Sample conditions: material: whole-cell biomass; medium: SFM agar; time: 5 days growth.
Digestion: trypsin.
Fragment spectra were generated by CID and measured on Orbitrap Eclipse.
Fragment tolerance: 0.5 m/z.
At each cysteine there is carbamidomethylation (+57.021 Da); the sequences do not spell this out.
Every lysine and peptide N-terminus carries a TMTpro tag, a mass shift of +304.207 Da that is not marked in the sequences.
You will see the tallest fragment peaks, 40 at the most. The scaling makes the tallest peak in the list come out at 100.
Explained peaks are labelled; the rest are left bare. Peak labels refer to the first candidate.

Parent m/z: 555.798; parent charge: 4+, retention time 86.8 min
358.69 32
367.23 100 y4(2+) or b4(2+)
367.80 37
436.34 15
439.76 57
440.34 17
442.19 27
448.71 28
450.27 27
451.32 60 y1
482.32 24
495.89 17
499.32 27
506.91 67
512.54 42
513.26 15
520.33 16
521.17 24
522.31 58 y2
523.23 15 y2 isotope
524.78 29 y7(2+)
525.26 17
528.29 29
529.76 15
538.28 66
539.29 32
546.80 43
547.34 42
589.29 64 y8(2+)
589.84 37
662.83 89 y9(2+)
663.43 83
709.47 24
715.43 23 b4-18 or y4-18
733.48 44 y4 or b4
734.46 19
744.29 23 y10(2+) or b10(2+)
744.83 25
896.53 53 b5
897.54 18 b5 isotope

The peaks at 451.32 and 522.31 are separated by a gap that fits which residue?
Delta = 70.99; match: alanine (A) (residue mass 71.04).

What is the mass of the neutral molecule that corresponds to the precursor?
In daltons, 2219.163, from (m/z − 1.00728) × 4.

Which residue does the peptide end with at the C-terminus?
K, lysine.

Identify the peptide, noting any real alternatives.
LLDSYFEDEAPNAK (0.99)

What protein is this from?
Glycine--tRNA ligase (glyQS, A0A291Q815), residues 334 to 347.

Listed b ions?
b5.